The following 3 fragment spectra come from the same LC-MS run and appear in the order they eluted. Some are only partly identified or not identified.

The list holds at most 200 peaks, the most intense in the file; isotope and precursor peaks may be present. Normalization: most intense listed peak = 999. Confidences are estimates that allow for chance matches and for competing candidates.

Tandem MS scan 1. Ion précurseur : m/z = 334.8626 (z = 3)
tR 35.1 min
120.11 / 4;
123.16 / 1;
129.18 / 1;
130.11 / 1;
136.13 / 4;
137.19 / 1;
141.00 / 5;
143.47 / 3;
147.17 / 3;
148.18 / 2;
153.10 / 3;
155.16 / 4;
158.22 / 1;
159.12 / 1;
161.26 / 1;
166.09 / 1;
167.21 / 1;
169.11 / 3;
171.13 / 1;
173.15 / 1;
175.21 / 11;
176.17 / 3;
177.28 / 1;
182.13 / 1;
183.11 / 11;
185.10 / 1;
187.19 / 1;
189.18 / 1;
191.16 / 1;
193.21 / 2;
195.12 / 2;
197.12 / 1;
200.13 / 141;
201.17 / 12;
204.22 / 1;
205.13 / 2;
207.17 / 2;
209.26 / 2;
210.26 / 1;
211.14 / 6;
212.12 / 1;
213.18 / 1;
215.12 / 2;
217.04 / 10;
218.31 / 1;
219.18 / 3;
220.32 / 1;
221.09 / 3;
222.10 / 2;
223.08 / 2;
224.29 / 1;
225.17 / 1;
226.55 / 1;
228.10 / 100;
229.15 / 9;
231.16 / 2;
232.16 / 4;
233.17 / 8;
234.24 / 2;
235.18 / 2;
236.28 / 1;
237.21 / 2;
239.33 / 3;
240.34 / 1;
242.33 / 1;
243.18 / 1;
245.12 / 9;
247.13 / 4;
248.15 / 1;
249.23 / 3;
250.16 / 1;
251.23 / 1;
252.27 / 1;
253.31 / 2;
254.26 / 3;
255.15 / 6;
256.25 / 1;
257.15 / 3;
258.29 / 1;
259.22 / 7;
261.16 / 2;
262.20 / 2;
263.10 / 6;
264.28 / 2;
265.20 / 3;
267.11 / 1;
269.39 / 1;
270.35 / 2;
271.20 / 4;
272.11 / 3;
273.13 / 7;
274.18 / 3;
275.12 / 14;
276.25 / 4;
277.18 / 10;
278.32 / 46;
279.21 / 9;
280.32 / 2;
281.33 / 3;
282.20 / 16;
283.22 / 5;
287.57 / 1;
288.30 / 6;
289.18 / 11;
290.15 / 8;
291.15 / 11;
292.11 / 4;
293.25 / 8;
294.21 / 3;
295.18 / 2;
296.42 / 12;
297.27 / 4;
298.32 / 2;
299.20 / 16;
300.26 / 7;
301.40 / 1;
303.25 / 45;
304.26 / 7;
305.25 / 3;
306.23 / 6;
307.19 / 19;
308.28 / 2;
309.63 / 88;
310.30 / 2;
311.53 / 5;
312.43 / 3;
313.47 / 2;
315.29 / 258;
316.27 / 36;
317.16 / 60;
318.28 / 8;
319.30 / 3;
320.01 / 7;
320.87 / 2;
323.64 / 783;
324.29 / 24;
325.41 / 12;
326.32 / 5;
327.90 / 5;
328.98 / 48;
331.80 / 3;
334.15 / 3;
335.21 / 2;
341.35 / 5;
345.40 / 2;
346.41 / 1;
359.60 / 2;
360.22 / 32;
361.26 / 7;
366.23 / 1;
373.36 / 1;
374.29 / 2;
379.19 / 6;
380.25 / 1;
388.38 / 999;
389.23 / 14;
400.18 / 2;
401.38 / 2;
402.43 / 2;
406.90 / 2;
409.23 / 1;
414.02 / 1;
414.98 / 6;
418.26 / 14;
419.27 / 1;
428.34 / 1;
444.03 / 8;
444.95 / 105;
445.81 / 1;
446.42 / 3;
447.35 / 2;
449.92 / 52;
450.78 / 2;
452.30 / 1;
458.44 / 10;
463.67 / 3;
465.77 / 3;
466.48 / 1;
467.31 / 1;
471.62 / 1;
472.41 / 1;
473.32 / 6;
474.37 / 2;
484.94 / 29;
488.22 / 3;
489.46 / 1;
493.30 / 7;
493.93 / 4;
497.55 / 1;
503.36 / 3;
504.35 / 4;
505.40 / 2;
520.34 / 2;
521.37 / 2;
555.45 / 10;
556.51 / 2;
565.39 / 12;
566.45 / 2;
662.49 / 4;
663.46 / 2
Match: NLIPFDKR [high]
Error: +0.2 ppm
Labelled peaks:
a2+	200.13
b2+	228.10
y2+	303.25
b3-NH3+	324.29
prec-H2O+++	328.98
y6++	388.38
y7++	444.95

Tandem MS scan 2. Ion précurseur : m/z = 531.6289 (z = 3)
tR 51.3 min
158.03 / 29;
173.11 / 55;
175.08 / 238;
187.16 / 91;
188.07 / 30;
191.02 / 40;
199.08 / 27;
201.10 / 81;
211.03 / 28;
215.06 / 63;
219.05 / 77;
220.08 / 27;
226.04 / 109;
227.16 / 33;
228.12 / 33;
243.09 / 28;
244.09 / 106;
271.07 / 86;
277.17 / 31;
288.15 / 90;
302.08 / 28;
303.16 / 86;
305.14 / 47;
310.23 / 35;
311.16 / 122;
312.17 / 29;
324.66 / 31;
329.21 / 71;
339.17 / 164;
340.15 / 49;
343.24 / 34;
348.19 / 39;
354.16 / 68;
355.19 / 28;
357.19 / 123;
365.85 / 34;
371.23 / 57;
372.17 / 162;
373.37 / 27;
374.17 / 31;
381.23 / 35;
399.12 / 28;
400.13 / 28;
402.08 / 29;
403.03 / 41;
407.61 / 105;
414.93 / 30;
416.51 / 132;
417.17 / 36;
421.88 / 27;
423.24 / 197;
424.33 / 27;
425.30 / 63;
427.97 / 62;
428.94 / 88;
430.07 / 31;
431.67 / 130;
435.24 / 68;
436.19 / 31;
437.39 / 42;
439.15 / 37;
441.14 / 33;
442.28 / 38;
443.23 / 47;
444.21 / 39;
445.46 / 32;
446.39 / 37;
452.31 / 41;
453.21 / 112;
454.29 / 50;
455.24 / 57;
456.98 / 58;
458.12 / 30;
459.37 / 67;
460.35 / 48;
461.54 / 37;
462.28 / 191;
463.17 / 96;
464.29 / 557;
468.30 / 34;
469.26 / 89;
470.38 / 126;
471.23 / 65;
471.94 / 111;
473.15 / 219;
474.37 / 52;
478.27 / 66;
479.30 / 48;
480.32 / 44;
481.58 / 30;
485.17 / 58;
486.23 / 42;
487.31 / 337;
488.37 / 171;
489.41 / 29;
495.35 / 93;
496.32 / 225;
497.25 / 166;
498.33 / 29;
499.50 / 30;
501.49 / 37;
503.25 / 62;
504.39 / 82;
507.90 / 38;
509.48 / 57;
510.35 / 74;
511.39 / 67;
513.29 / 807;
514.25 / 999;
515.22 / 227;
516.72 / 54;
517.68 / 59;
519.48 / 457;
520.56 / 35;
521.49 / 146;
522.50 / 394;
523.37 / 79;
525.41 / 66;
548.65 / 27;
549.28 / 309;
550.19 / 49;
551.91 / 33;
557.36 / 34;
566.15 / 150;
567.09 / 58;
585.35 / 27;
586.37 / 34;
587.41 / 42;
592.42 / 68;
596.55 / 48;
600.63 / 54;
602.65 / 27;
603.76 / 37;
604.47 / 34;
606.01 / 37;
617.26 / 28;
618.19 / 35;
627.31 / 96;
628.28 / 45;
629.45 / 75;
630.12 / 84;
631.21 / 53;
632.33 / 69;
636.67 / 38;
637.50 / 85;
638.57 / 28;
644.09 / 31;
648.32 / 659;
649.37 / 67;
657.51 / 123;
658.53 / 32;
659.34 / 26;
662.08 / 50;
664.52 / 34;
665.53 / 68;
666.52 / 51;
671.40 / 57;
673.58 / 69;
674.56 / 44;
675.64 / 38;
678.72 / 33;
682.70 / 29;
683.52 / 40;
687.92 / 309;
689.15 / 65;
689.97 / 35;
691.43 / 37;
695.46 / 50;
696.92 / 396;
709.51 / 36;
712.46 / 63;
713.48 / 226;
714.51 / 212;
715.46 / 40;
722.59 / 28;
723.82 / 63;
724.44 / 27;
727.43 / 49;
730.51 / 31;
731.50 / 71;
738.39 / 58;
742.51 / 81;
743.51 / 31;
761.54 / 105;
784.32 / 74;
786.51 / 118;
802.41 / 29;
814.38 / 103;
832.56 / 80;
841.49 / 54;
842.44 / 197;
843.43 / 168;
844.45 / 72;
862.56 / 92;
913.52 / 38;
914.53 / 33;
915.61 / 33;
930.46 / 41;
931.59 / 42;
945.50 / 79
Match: no reliable match

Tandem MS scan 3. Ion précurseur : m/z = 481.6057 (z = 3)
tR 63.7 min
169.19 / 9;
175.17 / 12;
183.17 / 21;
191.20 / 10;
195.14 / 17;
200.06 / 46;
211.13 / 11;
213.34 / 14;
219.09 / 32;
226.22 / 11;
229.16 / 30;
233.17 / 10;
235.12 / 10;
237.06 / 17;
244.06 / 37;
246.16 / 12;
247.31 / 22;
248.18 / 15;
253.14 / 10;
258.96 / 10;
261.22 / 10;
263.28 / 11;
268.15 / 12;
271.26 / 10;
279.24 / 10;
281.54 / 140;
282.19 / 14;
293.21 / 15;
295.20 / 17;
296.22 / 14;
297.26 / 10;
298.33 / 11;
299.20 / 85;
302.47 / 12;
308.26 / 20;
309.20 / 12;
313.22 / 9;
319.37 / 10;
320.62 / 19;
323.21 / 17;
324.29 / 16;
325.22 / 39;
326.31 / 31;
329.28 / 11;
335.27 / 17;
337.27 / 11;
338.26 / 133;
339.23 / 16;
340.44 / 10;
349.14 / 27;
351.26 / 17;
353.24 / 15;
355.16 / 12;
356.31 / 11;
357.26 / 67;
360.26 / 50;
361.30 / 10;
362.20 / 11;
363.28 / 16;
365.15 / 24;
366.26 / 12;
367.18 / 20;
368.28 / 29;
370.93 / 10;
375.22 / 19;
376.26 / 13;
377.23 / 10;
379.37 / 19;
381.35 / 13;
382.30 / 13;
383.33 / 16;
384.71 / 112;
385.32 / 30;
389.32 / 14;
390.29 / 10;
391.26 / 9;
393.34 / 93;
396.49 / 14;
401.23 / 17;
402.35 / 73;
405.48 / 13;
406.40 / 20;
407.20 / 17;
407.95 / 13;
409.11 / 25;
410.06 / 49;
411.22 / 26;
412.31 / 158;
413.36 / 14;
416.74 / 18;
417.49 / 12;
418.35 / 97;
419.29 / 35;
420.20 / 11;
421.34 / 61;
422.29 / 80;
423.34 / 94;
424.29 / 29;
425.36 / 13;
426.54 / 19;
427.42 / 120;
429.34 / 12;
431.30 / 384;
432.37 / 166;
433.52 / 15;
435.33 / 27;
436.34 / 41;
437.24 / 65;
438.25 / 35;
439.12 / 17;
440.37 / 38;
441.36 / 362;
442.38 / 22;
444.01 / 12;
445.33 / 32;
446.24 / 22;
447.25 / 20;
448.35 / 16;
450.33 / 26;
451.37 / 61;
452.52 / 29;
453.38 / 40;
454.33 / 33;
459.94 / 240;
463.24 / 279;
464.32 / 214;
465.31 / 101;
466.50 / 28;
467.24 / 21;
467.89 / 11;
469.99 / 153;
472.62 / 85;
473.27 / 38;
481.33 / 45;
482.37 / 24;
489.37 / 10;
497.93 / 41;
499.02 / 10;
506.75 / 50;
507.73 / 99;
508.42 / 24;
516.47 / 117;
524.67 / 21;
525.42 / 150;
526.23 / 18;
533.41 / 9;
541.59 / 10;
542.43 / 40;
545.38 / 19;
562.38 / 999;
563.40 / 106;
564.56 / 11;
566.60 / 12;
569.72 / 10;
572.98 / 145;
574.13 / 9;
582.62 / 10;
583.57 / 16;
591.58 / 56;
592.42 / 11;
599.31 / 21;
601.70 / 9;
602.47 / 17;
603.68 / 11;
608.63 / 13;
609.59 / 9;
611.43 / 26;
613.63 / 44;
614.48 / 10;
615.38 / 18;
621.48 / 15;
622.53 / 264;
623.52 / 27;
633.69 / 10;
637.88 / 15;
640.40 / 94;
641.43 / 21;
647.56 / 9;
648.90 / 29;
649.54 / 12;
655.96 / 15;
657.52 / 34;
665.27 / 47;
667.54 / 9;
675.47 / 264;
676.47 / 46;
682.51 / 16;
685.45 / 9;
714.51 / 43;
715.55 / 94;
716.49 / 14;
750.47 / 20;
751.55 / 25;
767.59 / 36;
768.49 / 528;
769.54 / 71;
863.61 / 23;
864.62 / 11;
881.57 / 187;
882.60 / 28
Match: unidentified

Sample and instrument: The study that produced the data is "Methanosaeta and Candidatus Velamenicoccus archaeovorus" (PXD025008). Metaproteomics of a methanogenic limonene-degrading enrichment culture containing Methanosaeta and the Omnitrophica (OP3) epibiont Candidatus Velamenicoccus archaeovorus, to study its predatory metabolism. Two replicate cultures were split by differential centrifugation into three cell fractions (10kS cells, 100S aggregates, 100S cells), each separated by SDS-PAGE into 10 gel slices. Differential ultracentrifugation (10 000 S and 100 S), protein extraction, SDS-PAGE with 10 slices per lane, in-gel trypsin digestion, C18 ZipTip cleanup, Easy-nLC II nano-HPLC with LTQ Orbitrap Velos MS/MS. Experimental condition: run type: fraction series; organism: Methanosaeta and Candidatus Velamenicoccus archaeovorus (enrichment culture); material: cells; medium: methanogenic medium with limonene as carbon source; extract: 10 000 S pellet (10kS cells); fraction: gel slice 02. Proteolytic enzyme: trypsin. Precursors were fragmented using CID; instrument: LTQ Orbitrap Velos. Expect fragment mass errors of up to 0.5 m/z.